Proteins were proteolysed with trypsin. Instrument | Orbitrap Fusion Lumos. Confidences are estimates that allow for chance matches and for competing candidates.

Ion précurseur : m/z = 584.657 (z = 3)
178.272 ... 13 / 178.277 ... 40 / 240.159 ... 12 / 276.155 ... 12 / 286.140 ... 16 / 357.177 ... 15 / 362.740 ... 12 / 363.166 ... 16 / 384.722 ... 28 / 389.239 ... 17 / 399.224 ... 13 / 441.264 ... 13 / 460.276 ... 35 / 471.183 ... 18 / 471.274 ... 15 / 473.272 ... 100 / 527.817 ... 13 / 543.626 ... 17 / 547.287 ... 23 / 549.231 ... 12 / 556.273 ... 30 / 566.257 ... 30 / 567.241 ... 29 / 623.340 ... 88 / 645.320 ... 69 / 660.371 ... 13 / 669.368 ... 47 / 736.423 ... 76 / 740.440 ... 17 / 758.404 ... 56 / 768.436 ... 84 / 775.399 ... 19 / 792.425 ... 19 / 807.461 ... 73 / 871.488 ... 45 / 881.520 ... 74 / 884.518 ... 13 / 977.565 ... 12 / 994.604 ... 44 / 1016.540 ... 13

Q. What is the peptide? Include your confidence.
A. FSQLALDK(ac)ALYALEK
Probability: 90%

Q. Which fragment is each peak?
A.
  276.155 y2
  357.177 int(DK(ac)A)
  363.166 b3
  389.239 y3
  399.224 int(LDK(ac))
  460.276 y4
  547.287 b5
  623.340 y5
  660.371 b6
  736.423 y6
  775.399 b7
  807.461 y7
  977.565 y8
  1016.540 b9

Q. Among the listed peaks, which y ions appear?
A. y2, y3, y4, y5, y6, y7 and y8.

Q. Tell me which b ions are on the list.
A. b3, b5, b6, b7 and b9.

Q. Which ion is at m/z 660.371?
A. The peak at m/z 660.371 comes from b6, that is, the first 6 residues (FSQLAL), charge 1+.